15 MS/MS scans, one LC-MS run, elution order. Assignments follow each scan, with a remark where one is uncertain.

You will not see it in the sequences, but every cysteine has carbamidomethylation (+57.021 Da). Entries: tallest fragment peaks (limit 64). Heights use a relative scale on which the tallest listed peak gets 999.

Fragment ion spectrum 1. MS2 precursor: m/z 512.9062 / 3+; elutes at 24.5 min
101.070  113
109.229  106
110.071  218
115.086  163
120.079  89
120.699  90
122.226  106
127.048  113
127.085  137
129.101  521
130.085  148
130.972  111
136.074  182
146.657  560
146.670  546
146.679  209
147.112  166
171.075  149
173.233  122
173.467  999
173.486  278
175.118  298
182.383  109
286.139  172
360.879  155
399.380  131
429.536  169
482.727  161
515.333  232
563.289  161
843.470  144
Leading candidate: unknown

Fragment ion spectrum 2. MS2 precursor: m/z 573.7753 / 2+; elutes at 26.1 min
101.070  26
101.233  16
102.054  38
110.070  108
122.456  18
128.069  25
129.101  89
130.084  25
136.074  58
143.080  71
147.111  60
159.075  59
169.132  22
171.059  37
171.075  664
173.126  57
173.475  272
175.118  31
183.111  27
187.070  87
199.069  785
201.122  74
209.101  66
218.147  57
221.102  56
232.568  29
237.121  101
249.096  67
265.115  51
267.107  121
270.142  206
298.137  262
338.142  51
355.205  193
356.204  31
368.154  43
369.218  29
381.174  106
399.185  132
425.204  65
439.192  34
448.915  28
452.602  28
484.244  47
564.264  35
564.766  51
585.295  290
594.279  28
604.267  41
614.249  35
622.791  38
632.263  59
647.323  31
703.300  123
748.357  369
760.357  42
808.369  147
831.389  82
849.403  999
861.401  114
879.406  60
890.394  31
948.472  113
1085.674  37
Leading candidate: unidentified

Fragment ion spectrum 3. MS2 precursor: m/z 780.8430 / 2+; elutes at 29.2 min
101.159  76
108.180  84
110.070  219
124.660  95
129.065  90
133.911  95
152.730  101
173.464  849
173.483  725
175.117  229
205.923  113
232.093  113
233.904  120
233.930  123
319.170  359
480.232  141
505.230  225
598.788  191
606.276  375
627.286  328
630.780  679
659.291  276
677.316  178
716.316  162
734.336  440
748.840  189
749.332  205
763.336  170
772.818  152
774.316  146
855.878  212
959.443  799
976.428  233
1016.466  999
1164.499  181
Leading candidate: none found

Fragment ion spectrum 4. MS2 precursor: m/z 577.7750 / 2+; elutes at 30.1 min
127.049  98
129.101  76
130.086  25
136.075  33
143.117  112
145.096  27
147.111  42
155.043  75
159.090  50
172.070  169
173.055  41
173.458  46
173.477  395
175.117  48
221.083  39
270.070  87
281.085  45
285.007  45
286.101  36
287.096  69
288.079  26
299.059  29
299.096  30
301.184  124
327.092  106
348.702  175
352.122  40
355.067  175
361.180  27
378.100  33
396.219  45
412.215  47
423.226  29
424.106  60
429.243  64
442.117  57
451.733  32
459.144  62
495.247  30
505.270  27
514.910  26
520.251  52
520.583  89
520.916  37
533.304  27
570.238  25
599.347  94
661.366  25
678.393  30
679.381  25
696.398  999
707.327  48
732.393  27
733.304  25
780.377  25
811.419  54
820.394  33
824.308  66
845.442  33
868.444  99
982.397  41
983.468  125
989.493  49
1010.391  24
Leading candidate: unknown

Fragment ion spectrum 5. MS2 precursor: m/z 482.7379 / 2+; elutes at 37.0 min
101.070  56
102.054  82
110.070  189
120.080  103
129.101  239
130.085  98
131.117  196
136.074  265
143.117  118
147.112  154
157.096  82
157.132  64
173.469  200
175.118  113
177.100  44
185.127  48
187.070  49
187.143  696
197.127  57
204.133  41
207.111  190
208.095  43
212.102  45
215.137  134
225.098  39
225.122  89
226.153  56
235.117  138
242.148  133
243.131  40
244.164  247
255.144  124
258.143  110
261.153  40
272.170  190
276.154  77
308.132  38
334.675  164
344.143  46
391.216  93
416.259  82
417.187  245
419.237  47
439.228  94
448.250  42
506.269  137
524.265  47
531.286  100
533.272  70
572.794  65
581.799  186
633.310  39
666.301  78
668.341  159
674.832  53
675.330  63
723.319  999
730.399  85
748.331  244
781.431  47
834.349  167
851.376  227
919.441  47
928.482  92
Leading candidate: IQGCSFPR [near certain, 99%]
Monoisotopic mass: 963.4596 Da; Bond coverage: 7 of 7
Peaks accounted for:
- Q immonium, 101.070
- F immonium, 120.080
- y1, 175.118
- b2-NH3, 225.122
- b2, 242.148
- y2-NH3, 255.144
- y2, 272.170
- y7-H2O 2+, 417.187
- y3, 419.237
- y4, 506.269
- y5, 666.301
- y6, 723.319
- y7-NH3, 834.349
- y7, 851.376

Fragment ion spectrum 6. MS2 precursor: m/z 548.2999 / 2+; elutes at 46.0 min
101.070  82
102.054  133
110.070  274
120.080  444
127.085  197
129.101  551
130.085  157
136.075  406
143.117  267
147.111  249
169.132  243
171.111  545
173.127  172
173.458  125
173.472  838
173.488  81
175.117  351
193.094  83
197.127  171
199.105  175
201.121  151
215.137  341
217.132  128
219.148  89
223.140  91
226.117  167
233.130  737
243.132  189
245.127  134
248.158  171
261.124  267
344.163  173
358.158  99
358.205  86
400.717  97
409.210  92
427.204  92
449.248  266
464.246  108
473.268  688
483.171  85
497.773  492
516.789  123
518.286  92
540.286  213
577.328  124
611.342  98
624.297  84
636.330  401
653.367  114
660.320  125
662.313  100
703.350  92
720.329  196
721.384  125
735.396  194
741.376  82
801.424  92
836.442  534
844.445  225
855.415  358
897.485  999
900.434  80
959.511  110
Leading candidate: TPPFILHDR [very likely, 95%]
Monoisotopic mass: 1094.5873 Da; Bond coverage: 7 of 8
Peaks accounted for:
- H immonium, 110.070
- F immonium, 120.080
- a2, 171.111
- y1, 175.117
- b2, 199.105
- y6 2+, 400.717
- y3, 427.204
- y7 2+, 449.248
- y8 2+, 497.773
- y4, 540.286
- y5-NH3, 636.330
- y5, 653.367
- y7, 897.485
Another precursor seems to contribute: M[+15.9949]LTVYPQTK, charge 2, m/z 548.79; its peaks: y1 147.111, y2 248.158, b2 261.124, y4 473.268, b5 624.297, y6 735.396, y7 836.442

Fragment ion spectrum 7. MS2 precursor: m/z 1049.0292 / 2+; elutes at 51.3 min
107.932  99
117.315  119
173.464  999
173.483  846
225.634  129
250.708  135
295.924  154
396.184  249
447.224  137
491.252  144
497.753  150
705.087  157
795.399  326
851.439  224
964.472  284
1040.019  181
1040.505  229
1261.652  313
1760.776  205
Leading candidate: unassigned

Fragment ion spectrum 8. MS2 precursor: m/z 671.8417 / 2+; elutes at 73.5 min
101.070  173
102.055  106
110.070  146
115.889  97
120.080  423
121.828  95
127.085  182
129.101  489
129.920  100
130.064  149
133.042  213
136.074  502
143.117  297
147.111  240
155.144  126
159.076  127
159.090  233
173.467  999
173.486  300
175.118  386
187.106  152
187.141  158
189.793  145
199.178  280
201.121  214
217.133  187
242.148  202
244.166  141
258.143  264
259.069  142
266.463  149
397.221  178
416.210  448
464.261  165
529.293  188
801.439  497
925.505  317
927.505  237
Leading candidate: TGVCPWILPDGK [likely, 80%]
Peaks accounted for:
- y1-H2O, 129.101
- C(cam) immonium, 133.042
- y1, 147.111
- b2, 159.076
- W immonium, 159.090
- y2-NH3, 187.106
- b3, 258.143
- int PWI, 397.221
- y4, 416.210
- y5, 529.293
- y8, 925.505

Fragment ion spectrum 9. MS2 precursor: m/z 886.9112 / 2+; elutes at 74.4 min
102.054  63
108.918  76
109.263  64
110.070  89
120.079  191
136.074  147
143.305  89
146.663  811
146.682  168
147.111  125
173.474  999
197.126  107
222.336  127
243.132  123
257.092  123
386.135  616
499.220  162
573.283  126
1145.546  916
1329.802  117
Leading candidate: unassigned

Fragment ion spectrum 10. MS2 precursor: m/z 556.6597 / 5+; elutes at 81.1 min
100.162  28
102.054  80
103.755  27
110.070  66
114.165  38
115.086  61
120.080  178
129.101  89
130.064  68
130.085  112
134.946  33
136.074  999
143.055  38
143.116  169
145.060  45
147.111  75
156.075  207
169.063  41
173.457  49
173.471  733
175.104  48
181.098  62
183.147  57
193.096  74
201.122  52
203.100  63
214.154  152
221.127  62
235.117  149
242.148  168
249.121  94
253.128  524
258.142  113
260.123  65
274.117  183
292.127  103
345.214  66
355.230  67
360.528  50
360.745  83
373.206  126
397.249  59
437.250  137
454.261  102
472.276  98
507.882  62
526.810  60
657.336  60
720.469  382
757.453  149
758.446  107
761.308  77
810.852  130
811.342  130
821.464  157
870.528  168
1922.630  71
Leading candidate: unidentified

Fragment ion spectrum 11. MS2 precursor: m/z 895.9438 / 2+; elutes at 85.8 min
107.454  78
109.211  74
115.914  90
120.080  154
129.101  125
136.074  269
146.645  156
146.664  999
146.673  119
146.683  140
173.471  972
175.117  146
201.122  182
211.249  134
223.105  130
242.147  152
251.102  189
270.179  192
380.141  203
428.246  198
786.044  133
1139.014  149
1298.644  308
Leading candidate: no confident match

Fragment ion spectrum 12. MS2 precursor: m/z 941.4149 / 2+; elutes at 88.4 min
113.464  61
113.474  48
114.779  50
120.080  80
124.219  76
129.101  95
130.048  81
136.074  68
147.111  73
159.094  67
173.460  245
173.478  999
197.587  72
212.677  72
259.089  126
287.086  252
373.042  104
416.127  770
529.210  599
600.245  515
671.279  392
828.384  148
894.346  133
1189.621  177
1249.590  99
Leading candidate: none found

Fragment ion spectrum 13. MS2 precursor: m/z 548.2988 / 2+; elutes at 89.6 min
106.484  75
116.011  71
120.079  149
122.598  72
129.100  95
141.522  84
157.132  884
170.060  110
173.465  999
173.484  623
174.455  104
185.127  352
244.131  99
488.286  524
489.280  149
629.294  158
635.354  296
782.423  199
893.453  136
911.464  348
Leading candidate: ALEFFPMLK [very likely, 95%]
Monoisotopic mass: 1094.5834 Da; Bond coverage: 4 of 8
Peaks accounted for:
- F immonium, 120.079
- y1-H2O, 129.100
- a2, 157.132
- b2, 185.127
- y4, 488.286
- y5, 635.354
- y6, 782.423
- y7-H2O, 893.453
- y7, 911.464

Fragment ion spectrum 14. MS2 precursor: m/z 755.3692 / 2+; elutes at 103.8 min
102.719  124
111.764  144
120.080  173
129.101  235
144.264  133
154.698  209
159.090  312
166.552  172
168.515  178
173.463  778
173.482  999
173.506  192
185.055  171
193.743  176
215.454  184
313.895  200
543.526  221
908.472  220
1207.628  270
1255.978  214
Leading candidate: not identified

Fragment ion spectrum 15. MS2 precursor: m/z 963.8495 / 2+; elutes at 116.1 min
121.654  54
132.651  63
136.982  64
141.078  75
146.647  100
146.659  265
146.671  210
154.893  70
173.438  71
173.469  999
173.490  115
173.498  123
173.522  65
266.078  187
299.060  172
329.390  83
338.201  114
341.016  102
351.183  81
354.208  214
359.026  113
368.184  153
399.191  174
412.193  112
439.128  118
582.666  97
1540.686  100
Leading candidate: unidentified

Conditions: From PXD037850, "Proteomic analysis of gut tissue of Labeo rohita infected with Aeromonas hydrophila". Organism of origin: Labeo rohita. Experimental condition: material: intestine tissue; treatment: vehicle (PBS injection); time: 48 hours post infection. The protein sample was treated with trypsin for digestion. The instrument was Orbitrap Fusion, and the fragmentation method was HCD.